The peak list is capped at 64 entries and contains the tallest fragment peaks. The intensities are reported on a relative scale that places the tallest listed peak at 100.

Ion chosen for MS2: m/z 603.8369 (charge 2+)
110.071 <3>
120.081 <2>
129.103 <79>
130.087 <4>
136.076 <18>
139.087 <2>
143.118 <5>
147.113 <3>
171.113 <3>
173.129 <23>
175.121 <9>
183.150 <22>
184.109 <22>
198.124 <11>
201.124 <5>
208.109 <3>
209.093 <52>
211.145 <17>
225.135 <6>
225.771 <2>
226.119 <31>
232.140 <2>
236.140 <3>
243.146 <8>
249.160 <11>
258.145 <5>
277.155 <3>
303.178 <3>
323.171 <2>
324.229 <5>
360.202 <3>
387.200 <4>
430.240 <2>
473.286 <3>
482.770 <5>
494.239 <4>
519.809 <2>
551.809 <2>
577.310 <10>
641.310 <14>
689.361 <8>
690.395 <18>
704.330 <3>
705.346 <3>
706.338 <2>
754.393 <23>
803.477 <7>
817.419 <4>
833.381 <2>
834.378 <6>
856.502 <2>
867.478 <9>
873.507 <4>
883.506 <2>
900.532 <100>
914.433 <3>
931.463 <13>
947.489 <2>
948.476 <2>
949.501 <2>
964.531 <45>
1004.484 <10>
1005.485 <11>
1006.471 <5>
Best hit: NKPIIFTM[Oxidation]AR (65%) / NKPILFTM[Oxidation]AR (30%)
Mass alone cannot separate the I and L versions.
Precursor neutral mass: 1205.659 Da
Matched peaks (top candidate): 900.532 y8-CH4SO, 964.531 y8, 226.119 b2-NH3, 754.393 y6, 690.395 y6-CH4SO, 641.310 y5, 577.310 y5-CH4SO, 175.121 y1, 867.478 y7, 243.146 b2, 803.477 y7-CH4SO, 225.135 b2-H2O, 482.770 y8++, 324.229 int. PII, 494.239 y4, 120.081 imm(F), 430.240 y4-CH4SO, 323.171 b3-NH3

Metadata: Protease: trypsin. Method used for fragmentation: HCD.